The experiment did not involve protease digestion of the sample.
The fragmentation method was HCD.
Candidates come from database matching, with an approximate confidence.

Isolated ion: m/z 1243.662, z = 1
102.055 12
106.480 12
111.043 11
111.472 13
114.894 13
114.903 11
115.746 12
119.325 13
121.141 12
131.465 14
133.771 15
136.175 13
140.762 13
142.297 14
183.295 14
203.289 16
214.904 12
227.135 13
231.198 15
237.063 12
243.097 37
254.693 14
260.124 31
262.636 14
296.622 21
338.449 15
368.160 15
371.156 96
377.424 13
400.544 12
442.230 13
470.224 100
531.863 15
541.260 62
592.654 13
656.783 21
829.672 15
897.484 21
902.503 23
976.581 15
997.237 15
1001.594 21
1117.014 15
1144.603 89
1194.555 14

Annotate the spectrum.
ion	m/z
b2+ +[Acetyl]-AE	243.097
b3+ +Q	371.156
b4+ +V	470.224
b5+ +A	541.260
b8+ +LSR	897.484
a4+	442.230
immonium E	102.055

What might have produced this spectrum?
[Acetyl]-AEQVALSRTQV
P(correct): 99%

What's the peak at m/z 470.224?
Peak m/z 470.224 -> b4+: the first 4 residues (AEQV), charge 1+.